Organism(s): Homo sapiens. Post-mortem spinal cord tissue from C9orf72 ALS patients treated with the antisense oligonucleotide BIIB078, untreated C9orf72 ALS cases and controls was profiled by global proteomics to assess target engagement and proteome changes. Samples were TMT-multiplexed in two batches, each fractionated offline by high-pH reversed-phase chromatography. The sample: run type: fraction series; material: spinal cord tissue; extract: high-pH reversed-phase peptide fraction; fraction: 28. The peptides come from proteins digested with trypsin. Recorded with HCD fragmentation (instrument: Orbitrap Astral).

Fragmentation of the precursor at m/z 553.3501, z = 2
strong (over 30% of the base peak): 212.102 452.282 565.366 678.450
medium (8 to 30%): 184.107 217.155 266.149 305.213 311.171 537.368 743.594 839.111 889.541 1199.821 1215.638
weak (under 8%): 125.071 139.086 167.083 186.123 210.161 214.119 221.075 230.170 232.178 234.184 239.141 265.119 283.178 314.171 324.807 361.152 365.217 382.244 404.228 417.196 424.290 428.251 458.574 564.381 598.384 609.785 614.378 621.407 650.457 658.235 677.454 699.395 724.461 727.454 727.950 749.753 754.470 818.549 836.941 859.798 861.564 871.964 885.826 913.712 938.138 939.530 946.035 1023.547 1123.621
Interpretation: [TMTpro]-FIIPNVV
Confidence: uncertain, 55%
Also possible: none
What each peak is: PN-28 internal (184.107), NV-28 internal (186.123), PN internal (212.102), NV internal (214.119), y2 (217.155), intact tag (305.213), PNV internal (311.171), y3-17 (314.171), a1 (424.290), y4 (428.251), b1 (452.282), a2 (537.368), b2 (565.366), a3 (650.457), b3 (678.450), b5 (889.541)